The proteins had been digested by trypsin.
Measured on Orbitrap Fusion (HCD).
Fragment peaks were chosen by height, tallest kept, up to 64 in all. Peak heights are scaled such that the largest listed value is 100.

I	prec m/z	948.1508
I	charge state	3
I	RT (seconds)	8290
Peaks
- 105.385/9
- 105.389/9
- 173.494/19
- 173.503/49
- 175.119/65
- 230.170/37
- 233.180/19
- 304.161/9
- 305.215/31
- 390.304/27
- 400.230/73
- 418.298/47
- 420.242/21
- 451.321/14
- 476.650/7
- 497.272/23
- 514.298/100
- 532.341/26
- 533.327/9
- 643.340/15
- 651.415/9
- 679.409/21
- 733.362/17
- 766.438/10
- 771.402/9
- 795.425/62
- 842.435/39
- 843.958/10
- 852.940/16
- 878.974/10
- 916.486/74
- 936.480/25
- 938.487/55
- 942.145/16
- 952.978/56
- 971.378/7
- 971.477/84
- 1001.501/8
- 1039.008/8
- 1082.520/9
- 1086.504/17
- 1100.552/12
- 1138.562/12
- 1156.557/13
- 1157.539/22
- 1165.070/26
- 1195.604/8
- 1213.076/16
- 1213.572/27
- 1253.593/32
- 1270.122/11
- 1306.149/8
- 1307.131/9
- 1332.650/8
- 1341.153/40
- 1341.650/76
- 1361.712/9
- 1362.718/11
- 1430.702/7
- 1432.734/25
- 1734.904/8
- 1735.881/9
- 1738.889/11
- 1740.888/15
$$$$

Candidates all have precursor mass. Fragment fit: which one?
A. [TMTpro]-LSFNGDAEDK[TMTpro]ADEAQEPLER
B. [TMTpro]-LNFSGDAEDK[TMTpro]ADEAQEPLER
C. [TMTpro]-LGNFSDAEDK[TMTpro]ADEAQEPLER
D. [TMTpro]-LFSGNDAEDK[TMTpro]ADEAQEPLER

Answer: B

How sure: almost certain, 99%
Matched peaks:
175.119  y1
304.161  y2
305.215  whole tag
390.304  a1
418.298  b1
497.272  y4-NH3
514.298  y4
532.341  b2
643.340  y5
651.415  a3
679.409  b3
766.438  b4
771.402  y6
795.425  y11++
842.435  y7
852.940  y12++
878.974  b11++
936.480  b12++
938.487  b6
942.145  prec-H2O+++
952.978  y14++
971.477  y8
1039.008  y16++
1082.520  y17++
1086.504  y9
1100.552  b15++
1138.562  b8
1156.557  b16-NH3++
1157.539  y10
1165.070  b16++
1213.076  y19++
1213.572  y19++ iso1
1253.593  b9